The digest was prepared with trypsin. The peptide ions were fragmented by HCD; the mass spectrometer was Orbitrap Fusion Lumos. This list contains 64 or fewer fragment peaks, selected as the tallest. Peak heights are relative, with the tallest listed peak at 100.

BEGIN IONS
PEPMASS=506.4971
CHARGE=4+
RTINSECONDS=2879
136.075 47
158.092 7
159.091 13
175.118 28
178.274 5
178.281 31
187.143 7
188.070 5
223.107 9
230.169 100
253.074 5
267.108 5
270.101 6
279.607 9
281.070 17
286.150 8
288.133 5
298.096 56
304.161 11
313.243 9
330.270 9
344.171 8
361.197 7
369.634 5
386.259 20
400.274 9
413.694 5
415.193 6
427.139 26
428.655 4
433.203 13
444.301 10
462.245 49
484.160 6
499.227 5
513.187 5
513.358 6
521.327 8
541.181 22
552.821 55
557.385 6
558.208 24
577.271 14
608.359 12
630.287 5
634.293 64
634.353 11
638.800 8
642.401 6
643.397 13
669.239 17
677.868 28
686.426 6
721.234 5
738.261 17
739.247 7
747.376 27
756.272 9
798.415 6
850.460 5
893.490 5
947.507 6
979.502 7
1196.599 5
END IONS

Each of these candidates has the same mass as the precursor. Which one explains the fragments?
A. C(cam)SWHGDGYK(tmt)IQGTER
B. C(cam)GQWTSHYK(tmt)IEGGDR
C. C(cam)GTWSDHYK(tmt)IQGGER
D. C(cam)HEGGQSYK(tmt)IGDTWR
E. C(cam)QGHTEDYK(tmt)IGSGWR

C(cam)HEGGQSYK(tmt)IGDTWR, option D.

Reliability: confident
What each peak is: 136.075 Imm-Y, 158.092 y1-NH3, 159.091 Imm-W, 175.118 y1, 230.169 whole tag, 267.108 internal HE, 270.101 a2, 288.133 internal TW, 298.096 b2, 344.171 y2-NH3, 361.197 y2, 369.634 b7-H2O^2+, 427.139 b3, 462.245 y3, 484.160 b4, 513.187 a5, 521.327 internal YK(tmt), 541.181 b5, 552.821 y7^2+, 577.271 y4, 608.359 internal SYK(tmt), 630.287 b9-NH3^2+, 634.293 y5, 634.353 y8^2+, 638.800 b9^2+, 643.397 internal K(tmt)IGD, 669.239 b6, 677.868 y9^2+, 738.261 b7-H2O, 739.247 b7-NH3, 747.376 y6, 756.272 b7